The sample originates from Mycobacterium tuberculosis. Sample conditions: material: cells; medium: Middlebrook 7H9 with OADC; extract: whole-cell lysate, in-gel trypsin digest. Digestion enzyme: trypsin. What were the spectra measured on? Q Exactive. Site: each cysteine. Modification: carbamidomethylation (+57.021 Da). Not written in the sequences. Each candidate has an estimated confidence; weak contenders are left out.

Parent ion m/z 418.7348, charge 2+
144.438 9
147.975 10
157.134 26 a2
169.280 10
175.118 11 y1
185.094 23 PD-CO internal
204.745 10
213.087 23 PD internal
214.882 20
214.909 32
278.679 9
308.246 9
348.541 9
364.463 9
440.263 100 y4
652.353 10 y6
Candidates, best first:
1. AIPDPAPR, 90%
PTMs: none; Formula: C37H61N11O11; Theoretical neutral mass: 835.4552 Da; From protein: Uncharacterized protein Rv1708 (Rv1708, P9WLT1); Protein positions: 51-58; Protein's organism: Mycobacterium tuberculosis; Measured neutral mass: 835.455 Da; Order not fixed by the main ion series: A1-I2, P3-D4, P5-P7